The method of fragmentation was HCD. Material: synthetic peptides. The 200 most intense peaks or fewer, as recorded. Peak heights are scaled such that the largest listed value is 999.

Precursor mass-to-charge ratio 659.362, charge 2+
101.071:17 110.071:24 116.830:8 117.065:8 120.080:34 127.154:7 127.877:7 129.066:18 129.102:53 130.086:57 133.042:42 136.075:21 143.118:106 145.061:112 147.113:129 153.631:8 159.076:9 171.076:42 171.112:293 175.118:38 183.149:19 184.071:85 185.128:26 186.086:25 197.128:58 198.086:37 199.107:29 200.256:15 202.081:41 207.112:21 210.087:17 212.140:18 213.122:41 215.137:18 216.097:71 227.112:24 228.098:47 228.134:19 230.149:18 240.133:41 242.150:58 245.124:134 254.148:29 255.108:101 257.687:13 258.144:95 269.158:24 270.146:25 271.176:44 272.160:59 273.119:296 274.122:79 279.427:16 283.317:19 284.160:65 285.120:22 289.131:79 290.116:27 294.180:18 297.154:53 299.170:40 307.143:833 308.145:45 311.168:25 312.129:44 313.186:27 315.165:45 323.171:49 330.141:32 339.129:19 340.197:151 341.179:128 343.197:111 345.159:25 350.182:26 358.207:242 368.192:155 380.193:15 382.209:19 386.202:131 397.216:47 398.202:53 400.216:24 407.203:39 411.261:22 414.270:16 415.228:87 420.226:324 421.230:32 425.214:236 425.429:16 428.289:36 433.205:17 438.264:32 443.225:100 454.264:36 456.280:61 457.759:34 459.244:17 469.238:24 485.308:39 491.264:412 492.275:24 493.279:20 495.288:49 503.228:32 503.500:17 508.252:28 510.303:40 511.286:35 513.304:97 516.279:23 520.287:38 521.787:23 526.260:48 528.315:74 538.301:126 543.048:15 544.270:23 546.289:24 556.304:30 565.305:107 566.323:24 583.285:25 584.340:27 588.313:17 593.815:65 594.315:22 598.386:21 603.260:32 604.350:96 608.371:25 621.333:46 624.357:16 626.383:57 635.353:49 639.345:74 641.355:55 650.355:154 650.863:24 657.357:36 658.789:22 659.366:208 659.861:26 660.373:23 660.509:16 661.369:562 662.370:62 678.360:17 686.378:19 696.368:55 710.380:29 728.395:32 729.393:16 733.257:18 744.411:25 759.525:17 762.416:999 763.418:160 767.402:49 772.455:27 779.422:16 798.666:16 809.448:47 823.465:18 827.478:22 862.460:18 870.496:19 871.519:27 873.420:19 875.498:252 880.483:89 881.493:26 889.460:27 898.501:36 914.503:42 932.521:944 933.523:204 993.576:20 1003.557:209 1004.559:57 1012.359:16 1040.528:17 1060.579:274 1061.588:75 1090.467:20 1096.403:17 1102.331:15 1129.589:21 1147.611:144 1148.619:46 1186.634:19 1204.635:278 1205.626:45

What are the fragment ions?
  762.416 y7
  932.521 y9
  307.143 y2
  661.369 y6
  491.264 y4
  420.226 y3
  273.119 int. GSGA
  171.112 b2
  1204.635 y13
  1060.579 y11
  875.498 y8
  358.207 a5
  425.214 b6-H2O
  1003.557 y10
  659.366 precursor++
  933.523 y9 isotope
  763.418 y7 isotope
  368.192 b5-H2O
  650.355 precursor-H2O++
  1147.611 y12
  386.202 b5
  147.113 y1
  538.301 b7-H2O
  145.061 int. GS
  343.197 int. AGLT
  565.305 y12-H2O++
  143.118 a2
  443.225 b6
  604.350 y5
  258.144 b3
  880.483 b11-H2O
  415.228 a6
  184.071 int. GSG-H2O
  274.122 int. IC[Carbamidomethyl]
  289.131 y2-H2O
  1061.588 y11 isotope
  639.345 b8-H2O
  528.315 a7
  216.097 int. SGA
  593.815 y13-H2O++
  662.370 y6 isotope
  272.160 int. GLT
  197.128 int. LT-H2O
  242.150 int. AGL
  1004.559 y10 isotope
  130.086 y1-NH3
  696.368 b9-H2O
  297.154 b4-H2O
  129.102 y1-H2O
  809.448 b10-H2O
  1148.619 y12 isotope
  308.145 y2 isotope
  315.165 b4
  133.042 immonium C(cam)
  914.503 y9-H2O
  240.133 b3-H2O
  202.081 int. GSG
  299.170 int. GAGL
  198.086 int. SGA-H2O
  657.357 b8
  898.501 b11
  457.759 y9-H2O++
  421.230 y3 isotope
  556.304 b7
  254.148 int. GLT-H2O
  290.116 y2-NH3
  881.493 b11-H2O isotope
  185.128 int. LA
  659.861 precursor++ isotope
  744.411 y7-H2O
  186.086 int. GAG
  345.159 int. AIC[Carbamidomethyl]
  650.863 precursor-H2O++ isotope
  521.787 y11-H2O++
  594.315 y13-H2O++ isotope
  993.576 b12-H2O
  129.066 int. GA
  230.149 a3
  215.137 int. LT
  101.071 int. GA-CO
  159.076 int. TG
  117.065 int. GS-CO

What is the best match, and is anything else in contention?
LGSGAGLTGLAIC[Carbamidomethyl]K, probability 99%

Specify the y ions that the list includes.
y1, y2, y3, y4, y5, y6, y7, y8, y9, y10, y11, y12 and y13.

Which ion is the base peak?
The peak at m/z 762.416 is y7: the last 7 residues (TGLAICK), charge 1+.

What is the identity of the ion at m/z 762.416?
The peak at m/z 762.416 is assigned to y7, which represents the last 7 residues (TGLAICK), charge 1+.